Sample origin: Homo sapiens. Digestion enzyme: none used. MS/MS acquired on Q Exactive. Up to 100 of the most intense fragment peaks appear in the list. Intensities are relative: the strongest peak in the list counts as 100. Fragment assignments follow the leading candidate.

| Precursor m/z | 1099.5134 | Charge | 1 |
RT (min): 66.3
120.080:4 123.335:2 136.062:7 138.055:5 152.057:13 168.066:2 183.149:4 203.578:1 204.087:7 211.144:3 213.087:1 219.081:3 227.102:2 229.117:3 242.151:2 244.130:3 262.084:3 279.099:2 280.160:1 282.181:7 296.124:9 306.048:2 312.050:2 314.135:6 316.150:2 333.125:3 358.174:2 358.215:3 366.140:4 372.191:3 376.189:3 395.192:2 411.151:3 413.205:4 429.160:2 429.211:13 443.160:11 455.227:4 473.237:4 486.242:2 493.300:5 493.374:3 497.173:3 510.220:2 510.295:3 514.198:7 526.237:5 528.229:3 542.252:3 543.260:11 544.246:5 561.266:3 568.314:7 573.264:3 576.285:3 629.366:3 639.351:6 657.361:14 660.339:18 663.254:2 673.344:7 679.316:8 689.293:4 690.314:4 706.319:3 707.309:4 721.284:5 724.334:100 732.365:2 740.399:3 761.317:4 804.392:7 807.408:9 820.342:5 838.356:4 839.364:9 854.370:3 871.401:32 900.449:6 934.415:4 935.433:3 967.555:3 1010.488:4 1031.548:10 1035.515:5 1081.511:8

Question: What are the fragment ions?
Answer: 296.12 = y2, 443.16 = y3, 514.20 = y4, 724.33 = y6, 871.40 = y7, 229.12 = b2, 376.19 = b3, 473.24 = b4, 657.36 = b6, 804.39 = b7, 497.17 = y4-NH3, 660.34 = y6-CH4SO, 707.31 = y6-NH3, 807.41 = y7-CH4SO, 854.37 = y7-NH3, 455.23 = b4-H2O, 568.31 = b5-H2O, 639.35 = b6-H2O, 740.40 = b7-CH4SO, 629.37 = a6, 1035.52 = precursor-CH4SO, 1081.51 = precursor-H2O, 183.15 = int. PL-CO, 211.14 = int. PL, 219.08 = int. AM[Oxidation], 262.08 = int. M[Oxidation]N, 282.18 = int. PLA, 333.13 = int. AM[Oxidation]N, 358.22 = int. FPL, 543.26 = int. PLAM[Oxidation]N, 120.08 = Imm-F

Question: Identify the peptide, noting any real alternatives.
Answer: EVFPLAM[Oxidation]NY
Confidence in the match: high, 99%

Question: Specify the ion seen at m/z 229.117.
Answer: Ion: b2. m/z: 229.117. Corresponds to the first 2 residues (EV), charge 1+.